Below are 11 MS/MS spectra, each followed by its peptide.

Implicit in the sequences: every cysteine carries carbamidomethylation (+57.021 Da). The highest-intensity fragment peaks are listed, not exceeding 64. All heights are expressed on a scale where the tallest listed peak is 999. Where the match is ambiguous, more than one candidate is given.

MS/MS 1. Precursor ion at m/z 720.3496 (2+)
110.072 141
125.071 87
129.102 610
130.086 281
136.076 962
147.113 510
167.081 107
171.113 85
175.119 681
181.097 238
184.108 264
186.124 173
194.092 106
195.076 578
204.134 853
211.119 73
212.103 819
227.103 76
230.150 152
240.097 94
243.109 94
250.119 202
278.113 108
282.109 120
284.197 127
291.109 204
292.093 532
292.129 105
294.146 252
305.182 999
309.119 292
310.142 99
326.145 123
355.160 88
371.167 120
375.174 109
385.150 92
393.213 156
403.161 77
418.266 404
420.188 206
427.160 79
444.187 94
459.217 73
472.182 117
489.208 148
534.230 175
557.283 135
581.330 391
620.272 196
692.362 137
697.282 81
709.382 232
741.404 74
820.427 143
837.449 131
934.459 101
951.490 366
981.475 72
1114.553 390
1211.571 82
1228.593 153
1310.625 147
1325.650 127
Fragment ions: y1 (147.113); y2 (204.134); y3 (305.182); y4 (418.266); y5 (581.330); y6 (709.382); y7 (837.449); y8 (951.490); y9 (1114.553); y10 (1228.593); y11 (1325.650); b2 (212.103); b3 (326.145); b4 (489.208); y1-H2O (129.102); y1-NH3 (130.086); y2-H2O (186.124); y6-NH3 (692.362); y7-NH3 (820.427); y8-NH3 (934.459); y10-NH3 (1211.571); b2-H2O (194.092); b2-NH3 (195.076); b3-NH3 (309.119); b4-NH3 (472.182); a2 (184.108); internal NQ (243.109); internal NY-CO (250.119); internal NY (278.113); internal QY (292.129); internal NQQ (371.167); internal QQY (420.188); internal YNQQ (534.230); imm(Y) (136.076)
Assignment: NPNYNQQYLTGK
Chance of being right: 0.99
Elemental formula: C63H94N18O21
Calculated monoisotopic mass: 1438.6841 Da
Precursor error: +0.4 ppm
Explained intensity: 70%
Backbone bonds with an ion: 11 of 11

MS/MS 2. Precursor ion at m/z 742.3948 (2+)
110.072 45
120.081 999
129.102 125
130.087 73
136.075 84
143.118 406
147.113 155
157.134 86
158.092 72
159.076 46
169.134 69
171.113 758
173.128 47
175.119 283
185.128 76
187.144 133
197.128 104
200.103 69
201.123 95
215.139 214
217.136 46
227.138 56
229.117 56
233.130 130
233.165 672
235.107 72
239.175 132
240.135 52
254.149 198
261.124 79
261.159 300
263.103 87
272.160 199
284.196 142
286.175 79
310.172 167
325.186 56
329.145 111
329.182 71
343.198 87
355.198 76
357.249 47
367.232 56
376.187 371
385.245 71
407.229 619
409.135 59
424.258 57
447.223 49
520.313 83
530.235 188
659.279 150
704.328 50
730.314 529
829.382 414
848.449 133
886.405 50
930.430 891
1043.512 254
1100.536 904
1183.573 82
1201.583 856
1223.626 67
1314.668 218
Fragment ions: y1 (147.113); y2 (310.172); y3 (407.229); y4 (520.313); y7 (848.449); y10 (1223.626); b2 (261.159); b3 (376.187); y1-H2O (129.102); y1-NH3 (130.087); a2 (233.165); internal AQE (329.145); internal DFLA (447.223); imm(F) (120.081); imm(Y) (136.075)
Assignment: FLDFLAQEIPYK
Chance of being right: 0.99
Elemental formula: C73H106N14O19
Calculated monoisotopic mass: 1482.7759 Da
Precursor error: -0.6 ppm
Explained intensity: 31%
Backbone bonds with an ion: 7 of 11

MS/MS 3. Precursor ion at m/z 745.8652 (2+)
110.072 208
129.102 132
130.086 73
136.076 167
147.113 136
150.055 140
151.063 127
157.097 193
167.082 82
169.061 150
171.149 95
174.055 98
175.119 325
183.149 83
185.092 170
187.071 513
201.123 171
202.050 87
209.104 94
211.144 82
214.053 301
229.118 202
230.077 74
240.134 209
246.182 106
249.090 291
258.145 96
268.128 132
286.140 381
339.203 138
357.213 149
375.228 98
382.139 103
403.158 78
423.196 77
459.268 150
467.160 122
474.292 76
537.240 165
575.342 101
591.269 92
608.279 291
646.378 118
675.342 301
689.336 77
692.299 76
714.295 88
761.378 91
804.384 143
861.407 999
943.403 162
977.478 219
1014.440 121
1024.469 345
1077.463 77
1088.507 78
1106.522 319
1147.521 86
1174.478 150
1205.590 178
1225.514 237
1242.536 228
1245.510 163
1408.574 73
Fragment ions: y1 (147.113); y2 (246.182); y3 (375.228); y4 (474.292); y5 (575.342); y6 (646.378); y9 (977.478); y10 (1106.522); y11 (1205.590); b2 (187.071); b3 (286.140); y1-H2O (129.102); y1-NH3 (130.086); y3-H2O (357.213); y10-H2O (1088.507); b2-H2O (169.061); b3-H2O (268.128); a3 (258.145)
Assignment: EGVVEDSEATVEVK
Chance of being right: 0.99
Elemental formula: C62H103N15O27
Calculated monoisotopic mass: 1489.7148 Da
Precursor error: +0.7 ppm
Explained intensity: 28%
Backbone bonds with an ion: 10 of 13

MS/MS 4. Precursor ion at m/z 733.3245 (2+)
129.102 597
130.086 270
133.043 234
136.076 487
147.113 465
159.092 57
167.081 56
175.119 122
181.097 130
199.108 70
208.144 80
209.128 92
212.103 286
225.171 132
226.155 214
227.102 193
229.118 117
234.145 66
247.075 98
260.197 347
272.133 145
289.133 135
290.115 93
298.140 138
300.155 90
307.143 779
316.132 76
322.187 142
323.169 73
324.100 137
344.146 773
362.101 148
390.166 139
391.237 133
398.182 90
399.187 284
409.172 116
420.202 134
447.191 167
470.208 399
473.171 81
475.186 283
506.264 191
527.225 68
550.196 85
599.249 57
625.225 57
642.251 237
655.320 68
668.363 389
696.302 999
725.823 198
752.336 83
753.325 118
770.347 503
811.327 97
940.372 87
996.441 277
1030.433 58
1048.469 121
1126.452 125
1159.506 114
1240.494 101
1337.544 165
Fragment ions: y1 (147.113); y2 (307.143); y3 (470.208); y4 (599.249); y5 (696.302); y6 (811.327); y7 (940.372); y8 (1126.452); y9 (1240.494); y10 (1337.544); b2 (226.155); b5 (655.320); b6 (770.347); b8 (996.441); b9 (1159.506); y1-H2O (129.102); y1-NH3 (130.086); y2-H2O (289.133); y2-NH3 (290.115); b2-H2O (208.144); b2-NH3 (209.128); b3-H2O (322.187); b3-NH3 (323.169); b6-H2O (752.336); b6-NH3 (753.325); internal PE-CO (199.108); internal PN (212.103); internal PE (227.102); internal WE (316.132); internal YC (324.100); internal PEY (390.166); internal PNW (398.182); internal PNWE (527.225); internal PEYC (550.196); internal PNWED (642.251); imm(C(cam)) (133.043); imm(Y) (136.076); imm(W) (159.092)
Assignment: KPNWEDPEYCK
Chance of being right: 0.99
Elemental formula: C65H92N16O21S
Calculated monoisotopic mass: 1464.6344 Da
Precursor error: +0.1 ppm
Explained intensity: 64%
Backbone bonds with an ion: 10 of 10

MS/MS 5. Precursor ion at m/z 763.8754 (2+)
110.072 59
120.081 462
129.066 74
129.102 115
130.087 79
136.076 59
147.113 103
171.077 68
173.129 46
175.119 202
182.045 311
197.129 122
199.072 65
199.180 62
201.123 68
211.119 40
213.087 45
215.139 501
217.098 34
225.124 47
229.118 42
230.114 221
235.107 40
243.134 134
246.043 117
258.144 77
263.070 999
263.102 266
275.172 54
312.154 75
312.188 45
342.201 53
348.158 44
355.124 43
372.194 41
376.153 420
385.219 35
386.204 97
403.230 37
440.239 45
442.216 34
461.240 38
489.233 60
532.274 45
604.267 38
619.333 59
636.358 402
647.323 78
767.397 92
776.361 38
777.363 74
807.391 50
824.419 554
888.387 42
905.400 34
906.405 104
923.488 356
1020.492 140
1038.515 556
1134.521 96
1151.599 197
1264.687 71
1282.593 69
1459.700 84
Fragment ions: y1 (175.119); y3 (440.239); y5 (636.358); y6 (767.397); y7 (824.419); y8 (923.488); y9 (1038.515); y10 (1151.599); y11 (1264.687); b2 (263.070); b3 (376.153); b4 (489.233); b5 (604.267); y5-NH3 (619.333); y7-NH3 (807.391); b2-CH4SO (199.072); b3-CH4SO (312.154); a3 (348.158); a4 (461.240); internal PV (197.129); internal ID-CO (201.123); internal ID (229.118); internal LID (342.201); imm(H) (110.072)
Assignment: DM[Oxidation]LIDVGMPVQHR
Chance of being right: 0.99
Elemental formula: C64H107N19O20S2
Calculated monoisotopic mass: 1525.7381 Da
Precursor error: -1.2 ppm
Explained intensity: 53%
Backbone bonds with an ion: 9 of 12

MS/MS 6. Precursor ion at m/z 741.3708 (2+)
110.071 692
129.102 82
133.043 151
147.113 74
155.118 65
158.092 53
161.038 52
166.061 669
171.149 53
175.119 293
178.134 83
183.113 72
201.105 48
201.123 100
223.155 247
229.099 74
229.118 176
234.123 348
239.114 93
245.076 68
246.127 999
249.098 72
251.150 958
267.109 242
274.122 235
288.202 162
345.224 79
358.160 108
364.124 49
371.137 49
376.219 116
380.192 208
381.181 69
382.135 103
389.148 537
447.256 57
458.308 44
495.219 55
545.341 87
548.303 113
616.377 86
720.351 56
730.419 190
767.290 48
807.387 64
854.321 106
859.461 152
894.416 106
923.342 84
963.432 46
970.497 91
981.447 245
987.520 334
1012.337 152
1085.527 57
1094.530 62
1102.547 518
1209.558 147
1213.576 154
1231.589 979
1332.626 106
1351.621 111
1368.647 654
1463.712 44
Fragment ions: y1 (175.119); y2 (288.202); y3 (345.224); y4 (458.308); y5 (545.341); y6 (616.377); y7 (730.419); y8 (859.461); y9 (987.520); y10 (1102.547); y11 (1231.589); y12 (1368.647); b2 (251.150); b3 (380.192); b4 (495.219); y1-NH3 (158.092); y9-NH3 (970.497); y10-NH3 (1085.527); y11-H2O (1213.576); y12-NH3 (1351.621); a2 (223.155); internal SL-H2O (183.113); internal SL (201.123); internal HE-CO (239.114); internal ED (245.076); internal HE-H2O (249.098); internal HE (267.109); internal HED-H2O (364.124); internal HED (382.135); imm(H) (110.071)
Assignment: IHEDQENASLGLR
Chance of being right: 0.99
Elemental formula: C61H100N20O23
Calculated monoisotopic mass: 1480.7270 Da
Precursor error: +0.0 ppm
Explained intensity: 56%
Backbone bonds with an ion: 12 of 12

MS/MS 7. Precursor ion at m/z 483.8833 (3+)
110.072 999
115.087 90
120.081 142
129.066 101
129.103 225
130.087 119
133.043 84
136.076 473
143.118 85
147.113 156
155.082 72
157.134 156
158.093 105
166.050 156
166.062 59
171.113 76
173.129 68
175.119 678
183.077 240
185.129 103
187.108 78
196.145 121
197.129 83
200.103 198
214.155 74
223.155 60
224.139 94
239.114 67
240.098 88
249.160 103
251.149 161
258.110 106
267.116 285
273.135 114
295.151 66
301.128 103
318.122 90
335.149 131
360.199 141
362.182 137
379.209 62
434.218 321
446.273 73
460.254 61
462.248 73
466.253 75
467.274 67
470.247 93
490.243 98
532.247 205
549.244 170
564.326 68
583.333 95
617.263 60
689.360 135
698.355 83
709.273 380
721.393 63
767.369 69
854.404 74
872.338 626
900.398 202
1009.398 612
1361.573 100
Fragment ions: y1 (175.119); y2 (335.149); y3 (434.218); y4 (549.244); y5 (709.273); y6 (872.338); y7 (1009.398); b2 (200.103); y1-NH3 (158.093); y2-NH3 (318.122); y9-NH3(2+) (617.263); y10-NH3 (1361.573); b2-NH3 (183.077); b6-H2O(2+) (362.182); internal LH-CO (223.155); internal LH (251.149); internal HY-CO (273.135); internal HY (301.128); internal QLH (379.209); imm(H) (110.072); imm(C(cam)) (133.043); imm(Y) (136.076)
Assignment: AQQLHYCDVCR
Chance of being right: 0.99
Elemental formula: C59H92N20O19S2
Calculated monoisotopic mass: 1448.6289 Da
Precursor error: -0.6 ppm
Explained intensity: 57%
Backbone bonds with an ion: 8 of 10

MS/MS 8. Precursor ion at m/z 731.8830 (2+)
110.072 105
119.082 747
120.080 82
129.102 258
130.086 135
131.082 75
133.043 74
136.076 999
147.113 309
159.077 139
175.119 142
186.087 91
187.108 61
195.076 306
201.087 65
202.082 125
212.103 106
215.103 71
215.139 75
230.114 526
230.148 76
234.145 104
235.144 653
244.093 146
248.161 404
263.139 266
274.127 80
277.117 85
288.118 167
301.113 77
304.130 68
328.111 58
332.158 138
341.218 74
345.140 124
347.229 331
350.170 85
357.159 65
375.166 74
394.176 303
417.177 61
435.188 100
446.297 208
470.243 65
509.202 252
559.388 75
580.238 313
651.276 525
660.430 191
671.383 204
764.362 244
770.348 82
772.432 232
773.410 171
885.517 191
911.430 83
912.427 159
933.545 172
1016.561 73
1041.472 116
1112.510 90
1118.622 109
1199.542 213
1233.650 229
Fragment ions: y1 (147.113); y2 (248.161); y3 (347.229); y4 (446.297); y6 (660.430); y8 (933.545); y10 (1118.622); y11 (1233.650); b2 (230.114); b3 (345.140); y1-H2O (129.102); y1-NH3 (130.086); y2-H2O (230.148); b2-H2O (212.103); b3-NH3 (328.111); internal QDG (301.113); imm(C(cam)) (133.043)
Assignment: TQDGQCLTLVVTK
Chance of being right: 0.99
Elemental formula: C61H107N17O22S
Calculated monoisotopic mass: 1461.7497 Da
Precursor error: +1.2 ppm
Explained intensity: 28%
Backbone bonds with an ion: 8 of 12

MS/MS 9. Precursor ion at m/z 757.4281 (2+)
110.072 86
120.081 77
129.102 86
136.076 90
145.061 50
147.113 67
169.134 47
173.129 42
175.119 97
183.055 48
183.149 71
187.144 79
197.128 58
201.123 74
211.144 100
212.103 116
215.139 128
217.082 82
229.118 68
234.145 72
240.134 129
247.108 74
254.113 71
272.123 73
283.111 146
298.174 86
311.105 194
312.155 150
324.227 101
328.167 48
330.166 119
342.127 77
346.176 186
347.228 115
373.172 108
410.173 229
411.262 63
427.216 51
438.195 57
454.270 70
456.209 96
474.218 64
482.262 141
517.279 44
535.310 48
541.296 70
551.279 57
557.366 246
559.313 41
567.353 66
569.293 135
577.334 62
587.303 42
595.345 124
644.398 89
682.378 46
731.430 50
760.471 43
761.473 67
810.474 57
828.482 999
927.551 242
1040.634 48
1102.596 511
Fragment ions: y1 (147.113); y2 (234.145); y3 (347.228); y5 (557.366); y6 (644.398); y7 (731.430); y8 (828.482); y9 (927.551); y10 (1040.634); b2 (145.061); b4 (373.172); b5 (474.218); b6 (587.303); y1-H2O (129.102); y8-H2O (810.474); b3-H2O (240.134); b5-H2O (456.209); b6-H2O (569.293); internal PSS-H2O (254.113); internal PSS (272.123); internal SPI (298.174); internal LDT-H2O (312.155); internal PIL (324.227); internal LDT (330.166); internal TLVP (411.262); internal PSSPI (482.262); internal PSSPIL (595.345)
Assignment: GSLDTLVPSSPILSK
Chance of being right: 0.99
Elemental formula: C67H116N16O23
Calculated monoisotopic mass: 1512.8399 Da
Precursor error: +1.1 ppm
Explained intensity: 51%
Backbone bonds with an ion: 11 of 14

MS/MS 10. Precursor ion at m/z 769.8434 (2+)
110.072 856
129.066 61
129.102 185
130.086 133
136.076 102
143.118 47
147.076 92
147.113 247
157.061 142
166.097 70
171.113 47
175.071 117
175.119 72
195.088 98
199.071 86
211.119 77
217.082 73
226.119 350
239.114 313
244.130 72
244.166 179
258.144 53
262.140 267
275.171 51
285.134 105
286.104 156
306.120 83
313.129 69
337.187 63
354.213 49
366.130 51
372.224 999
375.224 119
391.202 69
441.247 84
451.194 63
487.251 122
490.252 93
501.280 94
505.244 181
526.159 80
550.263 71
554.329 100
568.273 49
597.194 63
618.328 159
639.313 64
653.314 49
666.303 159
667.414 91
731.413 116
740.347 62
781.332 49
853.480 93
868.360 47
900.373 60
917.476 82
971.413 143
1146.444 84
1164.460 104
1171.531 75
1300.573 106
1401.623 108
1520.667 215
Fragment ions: y1 (147.113); y2 (262.140); y3 (375.224); y4 (490.252); y5 (653.314); y6 (740.347); y7 (900.373); y8 (971.413); y10 (1171.531); y11 (1300.573); y12 (1401.623); b2 (239.114); b5 (568.273); b6 (639.313); b10 (1164.460); y1-H2O (129.102); y1-NH3 (130.086); y2-H2O (244.130); b4-H2O (451.194); b5-H2O (550.263); b7-H2O (781.332); b8-H2O (868.360); b10-H2O (1146.444); a2 (211.119); internal VA-CO (143.118); internal VA (171.113); internal SYD (366.130); internal CSYD (526.159); imm(H) (110.072); imm(Y) (136.076)
Assignment: HTETVACSYDIDK
Chance of being right: 0.99
Elemental formula: C64H99N17O25S
Calculated monoisotopic mass: 1537.6719 Da
Precursor error: +0.2 ppm
Explained intensity: 45%
Backbone bonds with an ion: 11 of 12

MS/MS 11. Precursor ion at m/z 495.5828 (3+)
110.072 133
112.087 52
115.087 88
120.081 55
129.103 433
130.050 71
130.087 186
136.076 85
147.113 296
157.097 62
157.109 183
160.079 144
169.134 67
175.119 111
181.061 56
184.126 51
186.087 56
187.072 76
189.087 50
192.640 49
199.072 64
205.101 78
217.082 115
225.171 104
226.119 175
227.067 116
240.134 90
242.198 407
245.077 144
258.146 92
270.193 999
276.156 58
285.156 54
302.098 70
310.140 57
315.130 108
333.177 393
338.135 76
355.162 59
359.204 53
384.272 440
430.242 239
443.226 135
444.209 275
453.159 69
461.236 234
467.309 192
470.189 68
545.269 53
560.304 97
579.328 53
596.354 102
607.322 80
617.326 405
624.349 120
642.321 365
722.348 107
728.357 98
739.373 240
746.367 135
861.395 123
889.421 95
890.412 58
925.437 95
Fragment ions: y1 (147.113); y2 (276.156); y3 (333.177); y4 (461.236); y5 (560.304); y6 (617.326); y7 (746.367); y8 (861.395); b2 (270.193); b3(2+) (184.126); b5 (624.349); b6 (739.373); b8 (925.437); y1-H2O (129.103); y1-NH3 (130.087); y2-H2O (258.146); y4-H2O (443.226); y4-NH3 (444.209); y7-H2O (728.357); b3-H2O(2+) (175.119); b5-NH3 (607.322); b6-NH3 (722.348); a2 (242.198); a5 (596.354); internal GV (157.097); internal QG (186.087); internal EG (187.072); internal ED-CO (217.082); internal PQ (226.119); internal ED-H2O (227.067); internal ED (245.077); internal GVQ (285.156); internal DEG (302.098); internal QGE (315.130); internal PQE (355.162); internal PQED (470.189); imm(R-NH3) (112.087)
Assignment: RIPQEDEGVQGEK
Chance of being right: 0.99
Elemental formula: C61H101N19O24
Calculated monoisotopic mass: 1483.7267 Da
Precursor error: -0.1 ppm
Explained intensity: 68%
Backbone bonds with an ion: 10 of 12

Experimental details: Species in the dataset: Spodoptera frugiperda and Trichoplusia ni. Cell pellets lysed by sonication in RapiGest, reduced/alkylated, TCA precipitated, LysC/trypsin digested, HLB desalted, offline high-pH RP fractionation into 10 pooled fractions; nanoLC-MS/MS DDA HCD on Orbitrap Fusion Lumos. Digestion: trypsin. The software merged each recognised isotope cluster into one peak at charge 1.